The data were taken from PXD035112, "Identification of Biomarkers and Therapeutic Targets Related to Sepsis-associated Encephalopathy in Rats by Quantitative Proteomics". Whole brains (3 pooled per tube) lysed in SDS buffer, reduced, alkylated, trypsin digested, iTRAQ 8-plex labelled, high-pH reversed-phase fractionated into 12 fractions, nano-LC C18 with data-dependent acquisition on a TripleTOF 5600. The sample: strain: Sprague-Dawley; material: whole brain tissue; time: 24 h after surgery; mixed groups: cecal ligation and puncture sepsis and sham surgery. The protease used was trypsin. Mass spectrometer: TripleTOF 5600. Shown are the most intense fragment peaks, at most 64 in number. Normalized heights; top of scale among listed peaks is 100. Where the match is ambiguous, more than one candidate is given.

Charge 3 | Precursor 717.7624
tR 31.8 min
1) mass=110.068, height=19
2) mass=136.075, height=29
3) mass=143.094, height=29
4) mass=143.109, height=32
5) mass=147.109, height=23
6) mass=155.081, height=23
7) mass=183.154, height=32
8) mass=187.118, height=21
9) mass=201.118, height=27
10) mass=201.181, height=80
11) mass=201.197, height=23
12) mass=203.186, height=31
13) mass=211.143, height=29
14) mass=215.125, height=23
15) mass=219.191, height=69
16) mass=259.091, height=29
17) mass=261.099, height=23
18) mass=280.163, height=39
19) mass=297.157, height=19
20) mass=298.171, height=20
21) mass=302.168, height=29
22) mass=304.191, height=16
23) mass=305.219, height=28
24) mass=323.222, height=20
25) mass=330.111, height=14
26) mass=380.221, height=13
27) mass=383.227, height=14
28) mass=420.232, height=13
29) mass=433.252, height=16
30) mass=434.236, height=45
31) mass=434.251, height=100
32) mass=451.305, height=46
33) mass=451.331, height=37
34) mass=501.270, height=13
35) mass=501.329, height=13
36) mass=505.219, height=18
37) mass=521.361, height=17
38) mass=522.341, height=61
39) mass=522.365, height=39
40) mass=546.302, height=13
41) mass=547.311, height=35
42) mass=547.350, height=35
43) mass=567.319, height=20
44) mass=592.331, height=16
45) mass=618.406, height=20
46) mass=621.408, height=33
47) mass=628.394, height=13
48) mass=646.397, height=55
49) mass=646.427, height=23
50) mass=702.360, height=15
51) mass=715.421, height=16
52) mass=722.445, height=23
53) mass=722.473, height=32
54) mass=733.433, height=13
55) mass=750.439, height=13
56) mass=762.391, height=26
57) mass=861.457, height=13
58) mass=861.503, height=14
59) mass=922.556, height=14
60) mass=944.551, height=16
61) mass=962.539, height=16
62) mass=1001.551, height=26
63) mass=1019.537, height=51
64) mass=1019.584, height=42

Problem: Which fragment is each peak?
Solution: 522.37 y(2), 722.47 y(4), 434.25 b(1), 547.35 b(2), 646.40 b(3), 733.43 b(4), 861.50 b(5), 962.54 b(6), 1019.58 b(7), 628.39 b(3)-H2O, 715.42 b(4)-H2O, 944.55 b(6)-H2O, 1001.55 b(7)-H2O, 618.41 a(3)

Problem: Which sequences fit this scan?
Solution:
- (itraq8)-EIVSQTGPISLTVAK(itraq8), probability 99%